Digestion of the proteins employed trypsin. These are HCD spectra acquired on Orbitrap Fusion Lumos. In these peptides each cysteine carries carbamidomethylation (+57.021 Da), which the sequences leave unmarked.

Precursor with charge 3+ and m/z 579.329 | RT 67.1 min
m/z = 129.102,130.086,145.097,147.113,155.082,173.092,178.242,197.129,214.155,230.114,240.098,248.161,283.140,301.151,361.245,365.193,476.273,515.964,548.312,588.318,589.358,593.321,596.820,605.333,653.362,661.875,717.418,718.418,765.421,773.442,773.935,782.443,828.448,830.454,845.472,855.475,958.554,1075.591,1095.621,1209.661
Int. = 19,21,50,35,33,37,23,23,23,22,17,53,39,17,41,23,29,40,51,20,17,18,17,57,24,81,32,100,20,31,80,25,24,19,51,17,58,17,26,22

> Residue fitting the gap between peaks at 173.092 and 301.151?
The distance between the peaks is 128.059, which fits the residue mass of glutamine (Q), 128.059.

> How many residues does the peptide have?
Number of residues: 15.

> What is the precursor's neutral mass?
In daltons, 1734.965, from (m/z − 1.00728) × 3.

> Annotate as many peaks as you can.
{"147.113": "y1", "248.161": "y2", "361.245": "y3", "476.273": "y4", "589.358": "y5", "717.418": "y6", "845.472": "y7", "958.554": "y8", "1095.621": "y9", "548.312": "y9++", "1209.661": "y10", "605.333": "y10++", "661.875": "y11++", "718.418": "y12++", "782.443": "y13++", "173.092": "b2", "301.151": "b3", "129.102": "y1-H2O", "130.086": "y1-NH3", "828.448": "y7-NH3", "596.820": "y10-NH3++", "653.362": "y11-NH3++", "773.442": "y13-H2O++", "773.935": "y13-NH3++", "155.082": "b2-H2O", "283.140": "b3-H2O", "145.097": "a2", "230.114": "int(TQ)", "365.193": "int(LNH)"}

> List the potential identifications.
ATQILNHLQQLDLTK (99%)

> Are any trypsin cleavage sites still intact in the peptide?
No.

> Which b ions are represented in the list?
b2 and b3.

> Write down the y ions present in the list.
y1, y2, y3, y4, y5, y6, y7, y8, y9, y10, y11, y12 and y13.